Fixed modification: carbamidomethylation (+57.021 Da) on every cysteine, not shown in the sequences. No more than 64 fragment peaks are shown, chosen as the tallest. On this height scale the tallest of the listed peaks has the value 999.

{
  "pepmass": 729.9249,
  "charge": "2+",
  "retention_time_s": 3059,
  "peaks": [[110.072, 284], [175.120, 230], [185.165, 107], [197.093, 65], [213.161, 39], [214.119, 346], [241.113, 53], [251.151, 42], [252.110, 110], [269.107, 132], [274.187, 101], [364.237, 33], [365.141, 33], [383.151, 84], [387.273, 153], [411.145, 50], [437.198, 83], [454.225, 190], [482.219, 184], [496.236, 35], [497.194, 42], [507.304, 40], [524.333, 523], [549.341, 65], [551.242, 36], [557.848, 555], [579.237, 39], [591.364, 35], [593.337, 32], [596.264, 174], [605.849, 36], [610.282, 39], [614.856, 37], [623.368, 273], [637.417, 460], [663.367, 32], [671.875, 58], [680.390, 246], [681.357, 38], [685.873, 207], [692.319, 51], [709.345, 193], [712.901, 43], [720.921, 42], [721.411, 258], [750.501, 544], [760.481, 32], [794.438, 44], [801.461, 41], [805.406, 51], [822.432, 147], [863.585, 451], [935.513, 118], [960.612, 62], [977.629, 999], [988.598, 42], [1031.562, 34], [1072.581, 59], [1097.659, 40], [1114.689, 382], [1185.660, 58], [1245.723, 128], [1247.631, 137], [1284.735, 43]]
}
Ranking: {"VNMHNLLIHLVR": "near certain"}
Mods: none; Elemental formula: C65H111N21O15S; Mass error: +4.3 ppm; Bond coverage: 11 of 11; Measured neutral mass: 1457.835 Da
Matched peaks:
- 175.120: y1
- 274.187: y2
- 387.273: y3
- 524.333: y4
- 637.417: y5
- 750.501: y6
- 863.585: y7
- 977.629: y8
- 1114.689: y9
- 557.848: y9++
- 1245.723: y10
- 623.368: y10++
- 680.390: y11++
- 214.119: b2
- 482.219: b4
- 596.264: b5
- 709.345: b6
- 822.432: b7
- 935.513: b8
- 1072.581: b9
- 1185.660: b10
- 593.337: b10++
- 1284.735: b11
- 507.304: y4-NH3
- 1097.659: y9-NH3
- 614.856: y10-NH3++
- 671.875: y11-NH3++
- 197.093: b2-NH3
- 579.237: b5-NH3
- 692.319: b6-NH3
- 805.406: b7-NH3
- 454.225: a4
- 681.357: a6
- 794.438: a7
- 720.921: precursor-H2O++
- 721.411: precursor-NH3++
- 185.165: int. LV-CO
- 213.161: int. LV
- 241.113: int. MH-CO
- 251.151: int. IH
- 252.110: int. HN
- 269.107: int. MH
- 364.237: int. LIH
- 383.151: int. NMH
- 496.236: int. MHNL
- 497.194: int. NMHN
- 110.072: imm(H)

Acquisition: Biological source: Homo sapiens. Enzyme used for proteolysis: trypsin. Fragmentation mode: HCD.